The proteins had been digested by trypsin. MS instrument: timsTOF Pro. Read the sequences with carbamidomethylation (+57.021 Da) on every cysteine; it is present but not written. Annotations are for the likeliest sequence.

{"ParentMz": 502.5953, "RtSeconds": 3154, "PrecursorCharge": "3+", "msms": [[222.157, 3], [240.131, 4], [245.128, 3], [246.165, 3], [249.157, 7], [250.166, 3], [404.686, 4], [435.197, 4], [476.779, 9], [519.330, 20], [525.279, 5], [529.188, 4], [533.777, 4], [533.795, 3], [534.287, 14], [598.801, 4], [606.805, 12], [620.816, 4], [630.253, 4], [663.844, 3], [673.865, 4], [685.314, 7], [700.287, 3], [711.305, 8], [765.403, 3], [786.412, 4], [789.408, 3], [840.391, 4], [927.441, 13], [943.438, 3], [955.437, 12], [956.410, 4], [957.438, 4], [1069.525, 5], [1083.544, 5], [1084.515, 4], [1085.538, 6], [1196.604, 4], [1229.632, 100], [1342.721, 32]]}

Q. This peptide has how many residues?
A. 11 amino acid residues.

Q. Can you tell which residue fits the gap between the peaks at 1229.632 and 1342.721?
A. The separation is 113.089, consistent with leucine or isoleucine (L/I) at residue mass 113.084.

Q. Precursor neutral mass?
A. The calculation (m/z − 1.00728) × 3 returns 1504.764 Da.

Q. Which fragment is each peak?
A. 519.33 y4, 533.80 y8 2+, 1229.63 y9 +Y, 1342.72 y10 +L, 1084.52 b8, 525.28 y8-NH3 2+, 606.81 y9-NH3 2+, 249.16 a2, 245.13 int(PF)

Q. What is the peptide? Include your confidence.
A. YLYDRFEPFKK - 95%